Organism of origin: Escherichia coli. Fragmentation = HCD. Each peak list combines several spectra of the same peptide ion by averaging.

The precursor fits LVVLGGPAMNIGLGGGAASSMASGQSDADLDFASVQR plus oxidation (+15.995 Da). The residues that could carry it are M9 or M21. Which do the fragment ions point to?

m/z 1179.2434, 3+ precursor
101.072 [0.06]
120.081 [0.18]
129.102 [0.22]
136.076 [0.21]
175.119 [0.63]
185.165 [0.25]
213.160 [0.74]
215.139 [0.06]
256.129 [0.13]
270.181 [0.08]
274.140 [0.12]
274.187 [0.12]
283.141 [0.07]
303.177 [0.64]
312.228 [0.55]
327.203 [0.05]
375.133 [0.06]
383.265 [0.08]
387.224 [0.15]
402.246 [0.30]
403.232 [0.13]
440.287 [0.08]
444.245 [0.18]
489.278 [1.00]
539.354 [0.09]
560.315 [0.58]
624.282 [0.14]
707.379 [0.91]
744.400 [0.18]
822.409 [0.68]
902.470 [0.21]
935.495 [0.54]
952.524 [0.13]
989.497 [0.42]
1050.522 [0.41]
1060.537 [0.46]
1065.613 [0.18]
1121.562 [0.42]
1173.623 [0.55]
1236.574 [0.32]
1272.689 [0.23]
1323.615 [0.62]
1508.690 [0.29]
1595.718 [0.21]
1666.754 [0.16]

The position is M21, as in LVVLGGPAMNIGLGGGAASSM(ox)ASGQSDADLDFASVQR. M21 accounts for b10 at 952.524 and b11 at 1065.613, which M9 cannot do.

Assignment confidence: 98%
Peak annotations: y1 at 175.119 | y2 at 303.177 | y3 at 402.246 | y4 at 489.278 | y5 at 560.315 | y6 at 707.379 | y7 at 822.409 | y8 at 935.495 | y9 at 1050.522 | y10 at 1121.562 | y11 at 1236.574 | y12 at 1323.615 | y14 at 1508.690 | y15 at 1595.718 | y16 at 1666.754 | b2 at 213.160 | b3 at 312.228 | b6 at 539.354 | b10 at 952.524 | b11 at 1065.613 | a2 at 185.165 | internal VLG at 270.181 | internal GGPA at 283.141 | internal VLGG at 327.203 | Imm-Q at 101.072 | Imm-F at 120.081